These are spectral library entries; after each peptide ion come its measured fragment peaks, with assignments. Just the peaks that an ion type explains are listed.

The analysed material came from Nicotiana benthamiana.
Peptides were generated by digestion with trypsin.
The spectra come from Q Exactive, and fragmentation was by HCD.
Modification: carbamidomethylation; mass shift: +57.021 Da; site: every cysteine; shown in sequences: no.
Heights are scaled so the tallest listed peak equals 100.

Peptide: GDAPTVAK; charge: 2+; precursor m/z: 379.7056
173.0556	41	b2
200.1393	8	y2-H2O
201.1232	5	y2-NH3
216.0973	4	a3
218.1501	26	y2
226.0816	5	b3-H2O
244.0927	8	b3
258.1635	48	y5^2
270.1451	5	internal APT
280.1650	14	internal PTV-H2O
298.1754	15	internal PTV
317.2180	16	y3
369.2135	18	internal APTV
400.2581	4	y4-H2O
418.2664	33	y4
497.3065	10	y5-H2O
515.3177	100	y5
586.3546	34	y6
Match probability: 99%

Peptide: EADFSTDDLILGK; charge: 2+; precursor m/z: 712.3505
173.0917	44	a2
183.0762	33	b2-H2O
186.1234	6	y2-H2O
187.1077	4	y2-NH3
201.0867	17	b2
204.1338	53	y2
207.1128	4	internal FS-CO
217.0973	5	internal FS-H2O
235.1070	36	internal FS
263.1017	9	internal DF
298.1028	54	b3-H2O
316.1134	27	b3
317.2175	75	y3
342.2020	4	internal DLI
344.1451	8	internal DDL
419.1411	9	internal STDD
430.3032	20	y4
457.2292	8	internal DDLI
543.3830	12	y5
658.4152	12	y6
773.4386	24	y7
874.4861	49	y8
943.5099	7	y9-H2O
961.5172	100	y9
1108.5862	23	y10
1223.6129	30	y11
Match probability: 99%

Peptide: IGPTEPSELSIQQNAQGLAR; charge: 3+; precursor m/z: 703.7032
158.0924	18	y1-NH3
171.1132	11	b2
173.1284	20	internal LS-CO
175.1186	43	y1
186.0867	17	internal NA
201.1227	14	internal LS
246.1561	36	y2
314.1354	20	internal EPS
385.1717	16	internal GPTE
416.2604	48	y4
427.2158	16	internal PSEL
429.2402	16	y8^2
480.2478	26	b5-H2O
498.2562	25	b5
544.3229	37	y5
615.3606	43	y6
729.3981	76	y7
793.3723	15	b8-H2O
811.3873	31	b8
840.4360	31	y8-NH3
857.4583	100	y8
924.4638	23	b9
968.4908	35	y9-NH3
985.5151	65	y9
993.4918	56	b10-H2O
1011.4984	32	b10
Match probability: 99%

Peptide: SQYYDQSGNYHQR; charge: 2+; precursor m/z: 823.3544
175.1186	24	y1
199.0710	8	b2-NH3
216.0980	100	b2
303.1777	22	y2
379.1599	38	b3
440.2368	14	y3
442.1631	6	internal YYD
552.7429	10	y9^2
603.3027	8	y4
634.2805	8	y10^2
634.7781	10	y10^2+i
715.8083	17	y11^2
774.3710	24	y6
844.3811	8	y7-NH3
861.3953	37	y7
971.4382	10	y8-H2O
972.4398	12	y8-NH3
989.4615	36	y8
1104.4734	48	y9
1267.5439	48	y10
1430.6183	42	y11
Match probability: 99%

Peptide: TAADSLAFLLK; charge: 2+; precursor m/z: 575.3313
155.0807	10	b2-H2O
173.0921	100	b2
244.1291	10	b3
258.1084	10	internal AAD
260.1966	23	y2
296.1979	7	y5^2
332.1978	7	internal LAF
373.2806	13	y3
387.1902	8	internal ADSL
520.3510	28	y4
591.3851	27	y5
704.4720	17	y6
791.5051	29	y7
906.5333	41	y8
977.5652	94	y9
1048.6095	10	y10
Match probability: 99%

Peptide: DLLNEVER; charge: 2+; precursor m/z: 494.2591
158.0923	4	y1-NH3
175.1187	22	y1
201.1228	100	a2
211.1071	3	b2-H2O
228.1338	4	internal LN
229.1176	39	b2
244.0921	3	internal NE
287.1337	3	y2-NH3
304.1604	7	y2
357.1787	4	internal LNE
403.2292	13	y3
514.2633	3	y4-H2O
532.2709	18	y4
629.2867	10	y5-NH3
646.3137	76	y5
742.3719	6	y6-NH3
759.3968	70	y6
Match probability: 99%